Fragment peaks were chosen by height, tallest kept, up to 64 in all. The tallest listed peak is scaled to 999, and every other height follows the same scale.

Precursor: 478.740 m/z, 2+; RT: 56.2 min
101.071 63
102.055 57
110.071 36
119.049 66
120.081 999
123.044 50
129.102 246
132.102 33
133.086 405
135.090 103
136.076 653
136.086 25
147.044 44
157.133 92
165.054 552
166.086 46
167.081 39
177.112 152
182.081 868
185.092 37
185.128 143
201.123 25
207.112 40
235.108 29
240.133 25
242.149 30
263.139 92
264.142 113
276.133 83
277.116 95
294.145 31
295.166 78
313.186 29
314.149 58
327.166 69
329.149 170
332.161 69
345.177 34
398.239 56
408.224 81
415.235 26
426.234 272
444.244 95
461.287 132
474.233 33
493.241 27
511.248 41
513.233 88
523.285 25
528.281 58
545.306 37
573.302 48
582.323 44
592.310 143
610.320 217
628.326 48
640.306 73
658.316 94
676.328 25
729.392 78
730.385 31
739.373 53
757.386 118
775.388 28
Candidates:
* ESKVPSFY | highly likely
Mods: none
Chemical formula: C45H65N9O14
Theoretical neutral mass: 955.4651 Da
Matched intensity: 51%
Backbone bonds with an ion: 4 of 7
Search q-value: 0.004
Protein's organism: Homo sapiens
Order taken from the database: E1-K3, P5-S6
Assigned peaks:
mz,ion
102.055,a1
120.081,immonium F
136.076,immonium Y
167.081,int(PS-H2O)
182.081,y1
185.092,int(PS)
207.112,int(SF-CO)
235.108,int(SF)
314.149,int(PSF-H2O)
327.166,b3-H2O
329.149,y2
332.161,int(PSF)
345.177,b3
426.234,b4-H2O
444.244,b4
513.233,y4
523.285,b5-H2O
610.320,b6-H2O
628.326,b6
757.386,b7-H2O

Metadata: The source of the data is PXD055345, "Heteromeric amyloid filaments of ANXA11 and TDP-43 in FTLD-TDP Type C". The sample was taken from Homo sapiens. Experimental condition: material: prefrontal cortex, sarkosyl-insoluble filament extract; clinical group: FTLD-TDP type C; extract: sarkosyl-insoluble, chymotrypsin digest; fraction: 2. The protease used was chymotrypsin. Spectra from Q Exactive Plus, fragmentation method HCD.